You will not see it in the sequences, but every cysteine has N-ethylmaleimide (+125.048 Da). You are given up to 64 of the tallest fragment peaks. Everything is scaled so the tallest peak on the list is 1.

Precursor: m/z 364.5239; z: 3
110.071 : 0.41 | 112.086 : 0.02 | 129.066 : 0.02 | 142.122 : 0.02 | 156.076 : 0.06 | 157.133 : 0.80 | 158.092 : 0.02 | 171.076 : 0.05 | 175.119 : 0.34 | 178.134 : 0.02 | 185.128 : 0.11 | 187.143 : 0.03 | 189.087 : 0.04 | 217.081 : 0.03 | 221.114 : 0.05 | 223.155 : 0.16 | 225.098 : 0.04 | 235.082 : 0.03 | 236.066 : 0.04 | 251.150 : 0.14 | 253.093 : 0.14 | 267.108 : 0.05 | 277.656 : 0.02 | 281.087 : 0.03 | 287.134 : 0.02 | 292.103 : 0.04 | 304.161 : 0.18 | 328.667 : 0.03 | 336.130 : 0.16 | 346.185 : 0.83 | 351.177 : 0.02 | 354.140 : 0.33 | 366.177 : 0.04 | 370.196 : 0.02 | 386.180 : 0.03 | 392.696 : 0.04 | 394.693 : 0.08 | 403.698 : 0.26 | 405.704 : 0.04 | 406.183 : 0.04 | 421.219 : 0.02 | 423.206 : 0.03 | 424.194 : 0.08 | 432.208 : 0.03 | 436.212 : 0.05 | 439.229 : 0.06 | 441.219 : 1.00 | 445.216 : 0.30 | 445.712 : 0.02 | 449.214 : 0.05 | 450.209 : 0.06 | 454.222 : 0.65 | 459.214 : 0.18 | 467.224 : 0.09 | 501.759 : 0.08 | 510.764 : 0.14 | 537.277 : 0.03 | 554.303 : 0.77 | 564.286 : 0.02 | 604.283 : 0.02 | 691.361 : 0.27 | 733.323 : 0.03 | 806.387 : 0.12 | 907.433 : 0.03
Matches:
* ALTDHIHER - secure, 99%
PTMs: none | Calculated monoisotopic mass: 1090.5520 Da | Bonds covered: 8 of 8 | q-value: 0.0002 | Peptide ends: one end was not made by the enzyme
Peaks accounted for: immonium H (110.071); immonium R-17 (112.086); a2 (157.133); y1-17 (158.092); y1 (175.119); b2 (185.128); int(TD-28) (189.087); int(TD) (217.081); y3(2+) (221.114); int(HI-28) (223.155); int(DH-28) (225.098); int(HI) (251.150); int(DH) (253.093); int(HE) (267.108); y4(2+) (277.656); y2-17 (287.134); y2 (304.161); int(TDH-18) (336.130); y5(2+) (346.185); int(TDH) (354.140); int(DHI) (366.177); y6-18(2+) (394.693); y6(2+) (403.698); y3-18 (423.206); y3-17 (424.194); y3 (441.219); y7-18(2+) (445.216); y7-17(2+) (445.712); y7(2+) (454.222); int(LTDH) (467.224); y8-18(2+) (501.759); y8(2+) (510.764); y4-17 (537.277); y4 (554.303); y5 (691.361); y6 (806.387); y7 (907.433)

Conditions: The study's record names Yarrowia lipolytica and Rhodotorula toruloides. Proteins were cut into peptides with trypsin. Fragment ions were generated by HCD.